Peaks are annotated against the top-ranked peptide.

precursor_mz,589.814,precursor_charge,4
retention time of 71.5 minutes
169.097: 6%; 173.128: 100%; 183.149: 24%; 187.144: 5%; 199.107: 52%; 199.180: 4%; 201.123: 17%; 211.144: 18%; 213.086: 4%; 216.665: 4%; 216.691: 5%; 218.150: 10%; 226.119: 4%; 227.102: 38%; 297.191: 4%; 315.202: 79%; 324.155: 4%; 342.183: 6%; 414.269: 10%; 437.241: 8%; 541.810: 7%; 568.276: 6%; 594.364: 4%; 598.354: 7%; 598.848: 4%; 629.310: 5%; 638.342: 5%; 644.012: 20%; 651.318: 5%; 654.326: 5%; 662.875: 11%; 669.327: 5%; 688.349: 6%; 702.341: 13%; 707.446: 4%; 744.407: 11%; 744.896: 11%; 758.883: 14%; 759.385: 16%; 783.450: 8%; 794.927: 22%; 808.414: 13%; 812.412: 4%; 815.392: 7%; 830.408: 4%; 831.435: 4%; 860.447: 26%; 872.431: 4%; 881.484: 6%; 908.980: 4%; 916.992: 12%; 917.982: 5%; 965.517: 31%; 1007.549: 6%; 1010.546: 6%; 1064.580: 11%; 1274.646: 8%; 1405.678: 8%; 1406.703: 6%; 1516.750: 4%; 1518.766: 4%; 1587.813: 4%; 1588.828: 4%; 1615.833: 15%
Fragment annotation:
y2: 218.150
y3: 315.202
y4: 414.269
y9^2: 541.810
y10^2: 598.354
y11^2: 662.875
y12^2: 744.407
y13: 1588.828
y13^2: 794.927
y14^2: 860.447
y15^2: 916.992
y16^2: 965.517
y16^3: 644.012
b2: 201.123
b11: 1274.646
y3-18: 297.191
a2: 173.128
internal PA: 169.097
internal LP-28: 183.149
internal PE-28: 199.107
internal LP: 211.144
internal PE: 227.102
internal PEP: 324.155
internal PLM: 342.183
internal LPEP: 437.241
internal PEPLM: 568.276
internal PEPLMT: 669.327
Peptide call: SLPEPLMTYELHRDFIVPAK
ID confidence: very strong
Molecular formula: C109H170N26O30S | Backbone bonds with an ion: 12 of 19 | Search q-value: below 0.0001 | Protein: Rho GTPase-activating protein 10 (Arhgap10, Q6Y5D8) | Protein positions: 465-484 | Measured neutral mass: 2355.227 Da | Stretches of unproven order: S1-L2, P3-E4, H12-I16, A19-K20

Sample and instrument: Derived from Mus musculus. The proteins underwent trypsin digestion. Which instrument and fragmentation? Q Exactive HF-X and HCD.